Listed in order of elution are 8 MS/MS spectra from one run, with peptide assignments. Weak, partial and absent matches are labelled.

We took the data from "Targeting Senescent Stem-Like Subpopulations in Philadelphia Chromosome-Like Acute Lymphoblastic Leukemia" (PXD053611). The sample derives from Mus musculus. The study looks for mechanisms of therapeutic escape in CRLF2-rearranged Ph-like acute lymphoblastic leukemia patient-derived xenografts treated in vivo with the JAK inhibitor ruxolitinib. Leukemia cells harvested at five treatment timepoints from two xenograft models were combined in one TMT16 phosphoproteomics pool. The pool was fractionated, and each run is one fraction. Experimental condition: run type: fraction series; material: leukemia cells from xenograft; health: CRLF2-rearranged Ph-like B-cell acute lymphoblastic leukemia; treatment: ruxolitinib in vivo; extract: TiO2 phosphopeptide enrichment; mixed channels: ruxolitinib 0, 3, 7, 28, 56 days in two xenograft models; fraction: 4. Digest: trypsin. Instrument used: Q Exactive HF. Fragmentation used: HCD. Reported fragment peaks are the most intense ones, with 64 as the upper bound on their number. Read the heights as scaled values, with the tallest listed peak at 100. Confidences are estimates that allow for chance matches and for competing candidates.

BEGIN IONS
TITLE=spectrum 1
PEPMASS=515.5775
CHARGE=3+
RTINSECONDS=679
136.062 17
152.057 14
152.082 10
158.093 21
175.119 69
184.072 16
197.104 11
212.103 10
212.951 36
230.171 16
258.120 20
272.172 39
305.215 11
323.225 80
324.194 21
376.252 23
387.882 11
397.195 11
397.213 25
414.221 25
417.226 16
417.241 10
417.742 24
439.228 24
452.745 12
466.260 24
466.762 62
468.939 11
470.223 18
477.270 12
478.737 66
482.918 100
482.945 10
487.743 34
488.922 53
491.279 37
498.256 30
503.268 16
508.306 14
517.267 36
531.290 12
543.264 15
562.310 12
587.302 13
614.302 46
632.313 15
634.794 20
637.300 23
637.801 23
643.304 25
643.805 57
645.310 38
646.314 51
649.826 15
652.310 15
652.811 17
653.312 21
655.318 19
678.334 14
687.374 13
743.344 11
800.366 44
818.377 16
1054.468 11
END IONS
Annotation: 175.119 is y1+ | 478.737 is y9++ | 158.093 is y1-NH3+ | 470.223 is y9-NH3++ | 543.264 is y10++ | 649.826 is y12++ | 678.334 is y13++ | 687.374 is y6+
Possible peptides:
1) (ac)-M(ox)GRGEPGDVQGLDR (about even, 50%)
2) other (about even, 50%)
Measured neutral mass: 1543.711 Da

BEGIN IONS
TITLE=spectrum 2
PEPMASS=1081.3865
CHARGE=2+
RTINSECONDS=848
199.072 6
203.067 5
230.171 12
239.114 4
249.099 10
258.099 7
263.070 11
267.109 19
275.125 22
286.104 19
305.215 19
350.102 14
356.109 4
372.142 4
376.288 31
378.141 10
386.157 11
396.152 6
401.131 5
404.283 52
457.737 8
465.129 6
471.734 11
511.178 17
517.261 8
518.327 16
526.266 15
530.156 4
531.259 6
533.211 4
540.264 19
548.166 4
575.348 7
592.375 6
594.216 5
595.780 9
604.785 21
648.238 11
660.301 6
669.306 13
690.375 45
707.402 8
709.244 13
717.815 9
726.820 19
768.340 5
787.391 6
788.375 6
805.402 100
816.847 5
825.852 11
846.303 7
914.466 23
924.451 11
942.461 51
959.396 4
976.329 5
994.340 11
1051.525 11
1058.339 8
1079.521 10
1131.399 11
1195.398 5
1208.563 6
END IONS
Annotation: 805.402 is b5+ | 404.283 is b1+ | 942.461 is b6+ | 690.375 is b4+ | 376.288 is a1+ | 914.466 is a6+ | 275.125 is int HH | 604.785 is b8++ | 726.820 is b10++ | 540.264 is b7++ | 267.109 is int HE | 305.215 is whole tag | 511.178 is int HEED | 518.327 is b2+ | 350.102 is y3-H3PO4+ | 669.306 is b9++ | 924.451 is b6-H2O+ | 263.070 is int DM(ox) | 1051.525 is a7+ | 378.141 is int HEE-H2O | 249.099 is int HE-H2O | 1079.521 is b7+ | 717.815 is b10-H2O++ | 595.780 is b8-H2O++ | 575.348 is b3+ | 787.391 is b5-H2O+ | 788.375 is b5-NH3+ | 465.129 is y4-H3PO4+ | 660.301 is b9-H2O++ | 396.152 is int HEE | 1208.563 is b8+ | 531.259 is b7-H2O++ | 203.067 is y2-H3PO4+ | 239.114 is int HE-CO | 533.211 is int HHEE
Possible peptides:
1) (tmtpro)-VNGDDHHEEDM(ox)DM(ox)S(ph)D (almost certain, 99%)
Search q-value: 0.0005 | Source protein: Serine and arginine-rich splicing factor 11 (Srsf11, E9Q6E5) | Measured neutral mass: 2160.758 Da

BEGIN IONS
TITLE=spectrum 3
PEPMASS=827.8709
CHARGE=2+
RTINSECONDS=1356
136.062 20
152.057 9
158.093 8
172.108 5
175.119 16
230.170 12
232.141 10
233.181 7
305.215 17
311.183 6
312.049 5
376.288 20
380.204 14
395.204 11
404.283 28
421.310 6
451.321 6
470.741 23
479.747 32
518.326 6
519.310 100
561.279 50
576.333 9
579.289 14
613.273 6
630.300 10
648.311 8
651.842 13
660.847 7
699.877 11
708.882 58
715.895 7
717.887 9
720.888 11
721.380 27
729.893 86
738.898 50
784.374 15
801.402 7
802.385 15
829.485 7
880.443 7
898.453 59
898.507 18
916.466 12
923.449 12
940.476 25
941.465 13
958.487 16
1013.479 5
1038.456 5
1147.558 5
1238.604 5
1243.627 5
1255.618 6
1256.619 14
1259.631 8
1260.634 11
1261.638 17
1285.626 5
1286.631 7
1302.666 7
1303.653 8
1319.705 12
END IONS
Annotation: 519.310 is b2+ | 561.279 is y5-H3PO4+ | 404.283 is b1+ | 376.288 is a1+ | 898.507 is b6-H3PO4+ | 305.215 is whole tag | 175.119 is y1+ | 395.204 is y3+ | 232.141 is y2+ | 576.333 is b3+ | 158.093 is y1-NH3+ | 829.485 is b5+ | 311.183 is int GPR | 1038.456 is y9-H3PO4+
Possible peptides:
1) (tmtpro)-VDGPRS(ph)PS(ph)YGR (almost certain, 99%)
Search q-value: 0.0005 | Source protein: Serine/arginine-rich splicing factor 1 (Srsf1, Q6PDM2) | Measured neutral mass: 1653.727 Da

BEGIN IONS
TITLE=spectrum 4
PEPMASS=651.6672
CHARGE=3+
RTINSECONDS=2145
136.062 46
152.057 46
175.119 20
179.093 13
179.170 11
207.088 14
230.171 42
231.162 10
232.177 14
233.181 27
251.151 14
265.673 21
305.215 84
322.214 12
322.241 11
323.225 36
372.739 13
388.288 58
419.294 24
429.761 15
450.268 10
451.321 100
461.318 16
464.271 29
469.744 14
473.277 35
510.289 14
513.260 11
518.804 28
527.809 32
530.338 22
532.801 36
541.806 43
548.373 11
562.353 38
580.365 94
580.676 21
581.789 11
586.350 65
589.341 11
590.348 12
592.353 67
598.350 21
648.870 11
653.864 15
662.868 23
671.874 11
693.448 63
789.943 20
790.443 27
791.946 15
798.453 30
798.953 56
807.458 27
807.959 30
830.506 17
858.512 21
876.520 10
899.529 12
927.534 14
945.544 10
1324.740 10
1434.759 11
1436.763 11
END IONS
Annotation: 451.321 is y1+ | 580.365 is y2+ | 305.215 is whole tag | 693.448 is y3+ | 562.353 is y2-H2O+ | 530.338 is b2-H3PO4+ | 858.512 is b5-H3PO4+ | 265.673 is b2-H3PO4++ | 830.506 is y4+ | 461.318 is b1+ | 429.761 is b5-H3PO4++ | 469.744 is b5-H2O++ | 372.739 is b4-H3PO4++ | 899.529 is y5-H3PO4+ | 322.214 is b3-H3PO4++ | 581.789 is b7-H3PO4++ | 513.260 is b6-H3PO4++ | 450.268 is y5-H3PO4++ | 231.162 is b1++
Possible peptides:
1) (tmtpro)-RS(ph)LTNS(ph)HLEK(tmtpro) (almost certain, 99%)
Source protein: Sodium-coupled neutral amino acid symporter 1 (Slc38a1, Q8K2P7) | Measured neutral mass: 1951.980 Da

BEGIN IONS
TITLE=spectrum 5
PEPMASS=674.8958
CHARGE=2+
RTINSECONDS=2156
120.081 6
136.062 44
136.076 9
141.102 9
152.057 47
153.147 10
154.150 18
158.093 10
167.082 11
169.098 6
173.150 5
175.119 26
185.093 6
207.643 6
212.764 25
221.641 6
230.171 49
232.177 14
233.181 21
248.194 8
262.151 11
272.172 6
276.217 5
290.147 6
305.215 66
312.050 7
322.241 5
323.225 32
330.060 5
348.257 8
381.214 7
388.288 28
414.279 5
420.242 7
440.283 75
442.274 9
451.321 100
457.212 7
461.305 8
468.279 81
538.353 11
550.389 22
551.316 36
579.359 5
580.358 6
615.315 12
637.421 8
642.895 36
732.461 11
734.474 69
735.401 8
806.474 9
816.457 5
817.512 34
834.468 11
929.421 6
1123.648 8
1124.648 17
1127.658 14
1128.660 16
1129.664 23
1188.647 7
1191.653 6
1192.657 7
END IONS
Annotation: -
Possible peptides: unidentified
Measured neutral mass: 1347.777 Da

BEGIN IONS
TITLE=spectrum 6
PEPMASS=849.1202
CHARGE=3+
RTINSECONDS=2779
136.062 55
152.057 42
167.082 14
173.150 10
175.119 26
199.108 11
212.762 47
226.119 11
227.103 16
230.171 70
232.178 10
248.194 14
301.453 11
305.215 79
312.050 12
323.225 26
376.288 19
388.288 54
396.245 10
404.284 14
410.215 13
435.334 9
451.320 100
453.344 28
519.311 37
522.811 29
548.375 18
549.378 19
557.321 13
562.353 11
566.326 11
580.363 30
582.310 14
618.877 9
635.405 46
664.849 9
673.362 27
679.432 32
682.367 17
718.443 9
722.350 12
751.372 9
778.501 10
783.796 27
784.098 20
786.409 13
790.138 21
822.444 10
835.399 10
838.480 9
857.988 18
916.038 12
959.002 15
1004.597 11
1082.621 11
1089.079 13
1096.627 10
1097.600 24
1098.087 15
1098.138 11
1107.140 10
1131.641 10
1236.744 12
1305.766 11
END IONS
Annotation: 451.320 is y1+ | 305.215 is whole tag | 635.405 is y3+ | 519.311 is b2+ | 522.811 is y7-H3PO4++ | 376.288 is a1+ | 404.284 is b1+ | 1236.744 is b6+ | 1305.766 is b7-H3PO4+ | 718.443 is int DGK(tmtpro)L | 618.877 is b6++
Possible peptides:
1) (tmtpro)-VDGK(tmtpro)LDS(ph)PSRS(ph)PSK(tmtpro) (more likely than not, 65%)
2) (tmtpro)-VDGK(tmtpro)LDS(ph)PS(ph)RSPSK(tmtpro) (less likely, 20%)
3) other (less likely, 15%)
Source protein: Phospholipid transfer protein C2CD2L (C2cd2l, Q80X80) | Measured neutral mass: 2544.339 Da

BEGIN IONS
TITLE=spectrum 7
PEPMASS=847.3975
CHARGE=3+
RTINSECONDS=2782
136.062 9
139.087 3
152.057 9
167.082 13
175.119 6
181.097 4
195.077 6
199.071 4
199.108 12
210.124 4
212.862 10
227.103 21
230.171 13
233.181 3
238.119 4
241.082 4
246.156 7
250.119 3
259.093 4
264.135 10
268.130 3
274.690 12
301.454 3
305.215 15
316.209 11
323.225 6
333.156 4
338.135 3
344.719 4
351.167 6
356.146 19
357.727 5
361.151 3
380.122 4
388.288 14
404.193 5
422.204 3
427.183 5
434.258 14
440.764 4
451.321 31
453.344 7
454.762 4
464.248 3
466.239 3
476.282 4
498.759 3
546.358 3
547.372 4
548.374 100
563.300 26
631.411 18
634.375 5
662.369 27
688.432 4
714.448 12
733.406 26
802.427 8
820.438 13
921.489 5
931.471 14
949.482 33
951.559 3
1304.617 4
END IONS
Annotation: 548.374 is y2+ | 949.482 is b6+ | 451.321 is y1+ | 662.369 is b3+ | 563.300 is b2+ | 733.406 is b4+ | 227.103 is int EP | 356.146 is int EPE | 631.411 is y3-H3PO4+ | 305.215 is whole tag | 931.471 is b6-H2O+ | 434.258 is b1+ | 820.438 is b5+ | 274.690 is y2++ | 199.108 is int PT | 316.209 is y3-H3PO4++ | 802.427 is b5-H2O+ | 921.489 is a6+ | 634.375 is a3+ | 427.183 is int PEEA | 380.122 is int PTT(ph) | 181.097 is int PT-H2O | 259.093 is int EE | 241.082 is int EE-H2O | 1304.617 is b9+ | 498.759 is y6-H3PO4++ | 338.135 is int EPE-H2O | 464.248 is y5++
Possible peptides:
1) (tmtpro)-EEVASEPEEAAS(ph)PTT(ph)PK(tmtpro) (almost certain, 98%)
Source protein: Nucleolar protein 56 (Nop56, Q9D6Z1) | Measured neutral mass: 2539.171 Da

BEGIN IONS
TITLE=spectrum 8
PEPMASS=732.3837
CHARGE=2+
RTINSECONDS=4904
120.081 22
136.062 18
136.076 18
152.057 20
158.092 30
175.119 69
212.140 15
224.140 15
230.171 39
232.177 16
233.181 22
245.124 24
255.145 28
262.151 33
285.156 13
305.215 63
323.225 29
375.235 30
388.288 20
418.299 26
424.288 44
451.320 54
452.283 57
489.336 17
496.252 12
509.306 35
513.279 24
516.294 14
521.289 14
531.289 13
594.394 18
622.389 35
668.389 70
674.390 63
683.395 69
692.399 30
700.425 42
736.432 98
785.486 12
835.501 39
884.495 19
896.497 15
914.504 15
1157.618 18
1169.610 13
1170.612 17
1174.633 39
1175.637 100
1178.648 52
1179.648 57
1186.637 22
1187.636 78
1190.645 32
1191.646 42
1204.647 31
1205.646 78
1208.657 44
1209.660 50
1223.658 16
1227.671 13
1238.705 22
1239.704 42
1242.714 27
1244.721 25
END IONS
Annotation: 736.432 is b4+ | 175.119 is y1+ | 683.395 is precursor-H3PO4++ | 305.215 is whole tag | 452.283 is b1+ | 424.288 is a1+ | 835.501 is b5+ | 509.306 is b2+ | 622.389 is b3+ | 262.151 is y2+ | 375.235 is y3+ | 158.092 is y1-NH3+ | 245.124 is y2-NH3+ | 120.081 is Imm-F | 594.394 is a3+ | 914.504 is y9-H3PO4+ | 531.289 is y5-H3PO4+ | 285.156 is int GLN
Possible peptides:
1) (tmtpro)-FGLNVSS(ph)ISR (more likely than not, 75%)
2) (tmtpro)-FGLNVS(ph)SISR (less likely, 20%)
Source protein: SAP domain-containing ribonucleoprotein (Sarnp, Q9D1J3) | Measured neutral mass: 1462.753 Da